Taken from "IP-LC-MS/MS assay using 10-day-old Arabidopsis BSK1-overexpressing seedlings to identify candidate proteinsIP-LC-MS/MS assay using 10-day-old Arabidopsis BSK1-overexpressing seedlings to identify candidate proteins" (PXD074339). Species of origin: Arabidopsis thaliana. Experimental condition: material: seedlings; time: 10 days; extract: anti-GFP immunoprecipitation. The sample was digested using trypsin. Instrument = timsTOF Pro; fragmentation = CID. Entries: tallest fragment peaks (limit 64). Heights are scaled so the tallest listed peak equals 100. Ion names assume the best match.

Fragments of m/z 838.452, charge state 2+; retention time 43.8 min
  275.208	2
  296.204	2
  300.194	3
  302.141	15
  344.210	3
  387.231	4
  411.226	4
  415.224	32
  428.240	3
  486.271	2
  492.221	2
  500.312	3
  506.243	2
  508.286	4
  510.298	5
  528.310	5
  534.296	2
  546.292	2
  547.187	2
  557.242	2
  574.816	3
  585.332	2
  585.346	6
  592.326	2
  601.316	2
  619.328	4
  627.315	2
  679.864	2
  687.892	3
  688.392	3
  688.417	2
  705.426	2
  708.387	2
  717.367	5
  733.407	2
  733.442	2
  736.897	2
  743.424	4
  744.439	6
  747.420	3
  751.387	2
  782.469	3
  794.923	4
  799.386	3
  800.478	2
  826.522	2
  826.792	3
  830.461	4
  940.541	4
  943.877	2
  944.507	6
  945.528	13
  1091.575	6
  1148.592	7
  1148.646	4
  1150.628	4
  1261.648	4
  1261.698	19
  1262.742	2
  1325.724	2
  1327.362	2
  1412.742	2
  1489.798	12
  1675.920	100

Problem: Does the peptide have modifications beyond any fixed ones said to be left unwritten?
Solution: Negative.

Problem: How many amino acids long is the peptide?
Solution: The peptide is 16 residues long.

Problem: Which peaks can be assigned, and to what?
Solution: y2 +KK at 275.208, y6 at 743.424, y9 +GSG at 944.507, y10 +F at 1091.575, y10(2+) at 546.292, y11 +G at 1148.592, y12 +I at 1261.698, y13(2+) +I at 687.892, y14 +D at 1489.798, y15(2+) +V at 794.923, b4 at 415.224, b5 +I at 528.310, b6 +G at 585.332, y3-17 at 387.231, y4-17 at 500.312, y14-17(2+) at 736.897, b5-18 at 510.298, y13(2+) 13C at 688.392

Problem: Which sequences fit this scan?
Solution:
* SVDIIGFGSGPELEKK - secure

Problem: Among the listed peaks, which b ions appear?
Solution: b4, b5 and b6.

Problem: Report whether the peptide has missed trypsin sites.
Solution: Total missed: 1 (after K15).

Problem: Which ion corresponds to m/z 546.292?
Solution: The peak at m/z 546.292 is y10(2+): the last 10 residues (FGSGPELEKK), charge 2+.